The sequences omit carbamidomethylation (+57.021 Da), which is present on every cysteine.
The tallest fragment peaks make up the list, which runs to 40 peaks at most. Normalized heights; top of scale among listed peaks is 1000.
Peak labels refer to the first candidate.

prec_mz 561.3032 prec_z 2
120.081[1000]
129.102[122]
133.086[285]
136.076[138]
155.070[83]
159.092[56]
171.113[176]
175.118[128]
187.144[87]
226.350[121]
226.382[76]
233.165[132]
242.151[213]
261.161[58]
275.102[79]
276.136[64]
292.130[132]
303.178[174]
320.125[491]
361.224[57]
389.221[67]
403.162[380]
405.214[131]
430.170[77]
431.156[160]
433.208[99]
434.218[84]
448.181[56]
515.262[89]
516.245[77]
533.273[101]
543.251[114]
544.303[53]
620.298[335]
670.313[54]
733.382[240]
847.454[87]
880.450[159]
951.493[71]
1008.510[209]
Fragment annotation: 120.08 imm F | 159.09 imm W | 171.11 b2+ | 175.12 y1+ | 233.17 int(FL-CO) | 242.15 b3+ | 261.16 int(FL) | 276.14 int(GAF) | 303.18 y2+ | 361.22 a4+ | 389.22 b4+ | 434.22 y3+ | 620.30 y4+ | 733.38 y5+ | 880.45 y6+ | 951.49 y7+ | 1008.51 y8+
Proposed peptides: {"LGAFLWMQR": "90%"}
Calculated monoisotopic mass: 1120.5852 Da; Error: +5.9 ppm; Cleavages seen: 8 of 8; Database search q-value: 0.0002

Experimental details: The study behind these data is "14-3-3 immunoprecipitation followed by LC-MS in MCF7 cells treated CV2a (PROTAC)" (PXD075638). The specimen is from Homo sapiens. Recorded for this sample: strain: MCF7; material: cells; extract: pan-14-3-3 immunoprecipitation. Enzymatic digestion was performed using trypsin. Fragmentation: HCD; instrument: Orbitrap Exploris 480.